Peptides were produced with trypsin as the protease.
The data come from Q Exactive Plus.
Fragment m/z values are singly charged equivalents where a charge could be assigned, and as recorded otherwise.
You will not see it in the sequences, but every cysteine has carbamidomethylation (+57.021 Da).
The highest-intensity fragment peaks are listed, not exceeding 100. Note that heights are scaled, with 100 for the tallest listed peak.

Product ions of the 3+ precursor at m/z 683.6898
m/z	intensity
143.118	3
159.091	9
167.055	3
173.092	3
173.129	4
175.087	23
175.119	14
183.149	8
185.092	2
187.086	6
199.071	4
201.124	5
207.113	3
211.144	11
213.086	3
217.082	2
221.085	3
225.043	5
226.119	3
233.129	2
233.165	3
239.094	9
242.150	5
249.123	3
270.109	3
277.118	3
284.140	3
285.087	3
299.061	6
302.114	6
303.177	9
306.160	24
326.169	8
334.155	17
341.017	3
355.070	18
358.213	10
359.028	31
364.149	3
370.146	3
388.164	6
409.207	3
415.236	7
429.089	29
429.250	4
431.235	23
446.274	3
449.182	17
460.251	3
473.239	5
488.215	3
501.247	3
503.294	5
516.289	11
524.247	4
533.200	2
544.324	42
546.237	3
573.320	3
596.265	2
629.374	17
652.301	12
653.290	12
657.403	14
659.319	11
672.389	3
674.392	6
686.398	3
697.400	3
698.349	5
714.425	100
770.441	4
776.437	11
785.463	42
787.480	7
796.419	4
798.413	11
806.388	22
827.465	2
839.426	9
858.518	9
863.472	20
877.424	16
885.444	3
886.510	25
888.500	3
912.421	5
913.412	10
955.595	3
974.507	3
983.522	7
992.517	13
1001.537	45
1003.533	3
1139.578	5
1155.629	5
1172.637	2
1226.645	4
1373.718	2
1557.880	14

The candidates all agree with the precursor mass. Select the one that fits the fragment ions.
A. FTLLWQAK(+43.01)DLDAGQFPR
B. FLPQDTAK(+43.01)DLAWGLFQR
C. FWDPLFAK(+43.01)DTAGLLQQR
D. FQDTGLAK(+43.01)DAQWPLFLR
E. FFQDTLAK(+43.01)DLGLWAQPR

C, which is FWDPLFAK(+43.01)DTAGLLQQR. Matches among the b and y ions: 3 for A, 4 for B, 16 for C, 3 for D and 4 for E.

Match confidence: probable
Ion assignments:
159.091 immonium W
173.092 internal TA
175.119 y1
183.149 internal PL-CO
185.092 internal DP-CO
199.071 internal DT-H2O
211.144 internal PL
213.086 internal DP
217.082 internal DT
242.150 internal LQ
302.114 internal WD
303.177 y2
306.160 a2
326.169 internal DPL
334.155 b2
358.213 internal PLF
429.250 internal PLFA
431.235 y3
449.182 b3
473.239 internal DPLF
503.294 internal LFAK(+43.01)
544.324 y4
546.237 b4
657.403 y5
659.319 b5
697.400 y6-NH3
714.425 y6
785.463 y7
806.388 b6
877.424 b7
886.510 y8
983.522 y9-H2O
1001.537 y9
1172.637 y10
1226.645 y11-NH3
1373.718 y12-NH3